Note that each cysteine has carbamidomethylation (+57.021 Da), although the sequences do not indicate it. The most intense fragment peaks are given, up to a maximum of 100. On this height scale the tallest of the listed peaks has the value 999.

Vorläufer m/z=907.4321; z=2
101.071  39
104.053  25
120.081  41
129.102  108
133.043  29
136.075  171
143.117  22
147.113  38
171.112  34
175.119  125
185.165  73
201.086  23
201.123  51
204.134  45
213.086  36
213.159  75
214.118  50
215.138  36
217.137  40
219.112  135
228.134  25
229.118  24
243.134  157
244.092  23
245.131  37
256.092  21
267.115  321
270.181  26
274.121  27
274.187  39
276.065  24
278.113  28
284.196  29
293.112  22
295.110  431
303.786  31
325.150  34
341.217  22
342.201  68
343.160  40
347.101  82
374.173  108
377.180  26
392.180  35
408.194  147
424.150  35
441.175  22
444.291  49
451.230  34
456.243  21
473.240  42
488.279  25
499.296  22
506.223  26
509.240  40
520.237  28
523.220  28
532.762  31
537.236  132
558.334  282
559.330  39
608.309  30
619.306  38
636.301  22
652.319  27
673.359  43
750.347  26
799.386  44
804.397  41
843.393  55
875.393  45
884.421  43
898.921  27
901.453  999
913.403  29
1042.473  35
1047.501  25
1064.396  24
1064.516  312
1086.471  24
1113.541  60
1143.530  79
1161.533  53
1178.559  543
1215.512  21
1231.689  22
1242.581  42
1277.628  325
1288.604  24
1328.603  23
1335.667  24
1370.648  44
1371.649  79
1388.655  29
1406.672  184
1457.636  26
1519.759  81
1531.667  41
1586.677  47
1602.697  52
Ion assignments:
104.05  imm. M
136.08  imm. Y
143.12  internal GI-28
171.11  internal GI
175.12  y1
185.17  internal IV-28
201.12  internal EV-28
213.16  internal IV
214.12  internal VN
215.14  internal LE-28
217.14  internal ML-28
229.12  internal EV
243.13  internal LE
245.13  internal ML
267.12  a2
270.18  internal GIV
274.19  y2
278.11  internal NY
295.11  b2
325.15  internal EVN-18
342.20  internal LEV
343.16  internal EVN
374.17  internal MLE
377.18  internal VNY
408.19  b3
444.29  y4
451.23  y8(2+)
456.24  internal LEVN
473.24  internal MLEV
506.22  internal EVNY
509.24  a4
532.76  y9(2+)
537.24  b4
558.33  y5
608.31  a5
636.30  b5
673.36  y6
750.35  b6
804.40  y7
884.42  y8-17
898.92  precursor-17(2+)
901.45  y8
913.40  b7
1064.52  y9
1161.53  y10-17
1178.56  y10
1277.63  y11
1388.66  y12-18
1406.67  y12
1519.76  y13
First choice: YMLEVNYPMDNGIVR
Estimated probability: 0.99
Modifications: none; Elemental formula: C80H124N20O24S2; Precursor mass error: -2.3 ppm; Explained intensity: 74%; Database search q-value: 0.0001; Neutral mass: 1812.850 Da; Residues the ladder does not order: Y1-M2, G12-I13

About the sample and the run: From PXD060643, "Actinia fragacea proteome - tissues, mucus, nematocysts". Biological source: Actinia fragacea. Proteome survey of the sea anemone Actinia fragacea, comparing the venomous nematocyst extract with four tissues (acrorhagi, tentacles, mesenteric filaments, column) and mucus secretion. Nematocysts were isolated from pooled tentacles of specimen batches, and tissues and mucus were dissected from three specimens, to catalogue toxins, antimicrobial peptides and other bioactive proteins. Digest: trypsin. The measurements were made on Q Exactive HF.